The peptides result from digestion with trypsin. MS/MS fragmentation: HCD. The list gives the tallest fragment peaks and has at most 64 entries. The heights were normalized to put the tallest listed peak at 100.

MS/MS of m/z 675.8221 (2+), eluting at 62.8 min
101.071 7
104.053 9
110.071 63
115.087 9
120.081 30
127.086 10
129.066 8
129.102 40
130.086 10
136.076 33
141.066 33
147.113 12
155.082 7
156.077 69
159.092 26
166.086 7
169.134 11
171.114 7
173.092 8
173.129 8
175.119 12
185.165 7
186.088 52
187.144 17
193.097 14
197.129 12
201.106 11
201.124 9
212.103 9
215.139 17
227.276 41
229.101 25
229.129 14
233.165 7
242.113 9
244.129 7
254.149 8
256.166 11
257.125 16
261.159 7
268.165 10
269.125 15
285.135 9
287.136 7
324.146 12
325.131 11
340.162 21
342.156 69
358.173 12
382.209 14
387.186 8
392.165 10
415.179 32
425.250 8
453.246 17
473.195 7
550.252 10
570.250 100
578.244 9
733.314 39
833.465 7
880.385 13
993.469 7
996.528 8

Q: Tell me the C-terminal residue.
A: Histidine, symbol H.

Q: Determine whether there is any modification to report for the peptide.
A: No, nothing to report.

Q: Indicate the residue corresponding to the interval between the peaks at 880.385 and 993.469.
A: Taking the difference yields 113.084, in agreement with leucine or isoleucine (L/I), residue mass 113.084.

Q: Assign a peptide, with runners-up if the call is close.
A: GGAATLFYPMWH - firm

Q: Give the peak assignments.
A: y(1) +H (156.08), y(2) +W (342.16), y(3) +M (473.20), y(4) +P (570.25), y(5) +Y (733.31), y(6) +F (880.39), y(7) +L (993.47), b(3) +GGA (186.09), b(4) +A (257.13), b(5) +T (358.17), y(2)-18 (324.15), b(5)-18 (340.16), b(6)-18 (453.25), a(4) (229.13), GA-28 internal (101.07), GA internal (129.07), AT-18 internal (155.08), AT internal (173.09), TL-28 internal (187.14), TL-18 internal (197.13), PM-28 internal (201.11), TL internal (215.14), PM internal (229.10), LF-28 internal (233.17), AAT internal (244.13), LF internal (261.16), YPM internal (392.17), PMW internal (415.18), YPMW internal (578.24), imm M (104.05), imm H (110.07), imm F (120.08), imm Y (136.08), imm W (159.09)